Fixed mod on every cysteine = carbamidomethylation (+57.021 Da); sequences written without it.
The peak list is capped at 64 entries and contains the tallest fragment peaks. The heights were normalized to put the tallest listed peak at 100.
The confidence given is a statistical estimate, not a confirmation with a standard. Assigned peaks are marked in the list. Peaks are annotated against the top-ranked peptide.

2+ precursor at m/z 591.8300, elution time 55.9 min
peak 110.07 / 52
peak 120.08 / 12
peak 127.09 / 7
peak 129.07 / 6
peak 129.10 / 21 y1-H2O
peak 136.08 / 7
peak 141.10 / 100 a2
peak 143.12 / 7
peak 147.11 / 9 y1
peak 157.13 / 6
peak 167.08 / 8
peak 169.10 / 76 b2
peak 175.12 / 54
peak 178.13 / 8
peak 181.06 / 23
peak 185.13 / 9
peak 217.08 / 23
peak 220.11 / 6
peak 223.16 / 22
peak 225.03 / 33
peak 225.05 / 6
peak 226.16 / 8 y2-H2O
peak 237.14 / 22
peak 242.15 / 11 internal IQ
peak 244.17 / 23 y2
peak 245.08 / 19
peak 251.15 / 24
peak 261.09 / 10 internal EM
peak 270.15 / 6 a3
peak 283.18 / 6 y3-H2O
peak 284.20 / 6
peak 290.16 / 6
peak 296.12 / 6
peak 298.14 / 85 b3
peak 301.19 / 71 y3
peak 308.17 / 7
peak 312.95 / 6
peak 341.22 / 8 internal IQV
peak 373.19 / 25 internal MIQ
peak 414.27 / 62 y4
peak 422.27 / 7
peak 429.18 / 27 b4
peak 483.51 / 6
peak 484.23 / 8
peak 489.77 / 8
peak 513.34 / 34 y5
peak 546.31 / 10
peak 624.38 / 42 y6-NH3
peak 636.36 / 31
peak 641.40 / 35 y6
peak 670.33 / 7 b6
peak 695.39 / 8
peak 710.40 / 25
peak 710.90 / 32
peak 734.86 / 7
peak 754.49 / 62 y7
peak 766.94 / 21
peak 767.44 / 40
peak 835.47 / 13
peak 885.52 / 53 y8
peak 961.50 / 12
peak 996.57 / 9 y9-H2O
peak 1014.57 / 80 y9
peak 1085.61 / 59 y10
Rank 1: PAEMIQVLGPK
Posterior probability: 0.90
Elemental formula: C53H91N13O15S | Calculated mass: 1181.6478 Da | Error: -2.0 ppm | Intensity explained: 60% | Cleavages seen: 10 of 10 | Organism: Homo sapiens | Precursor neutral mass: 1181.645 Da

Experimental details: Sample: Homo sapiens. Fragmentation was carried out by HCD.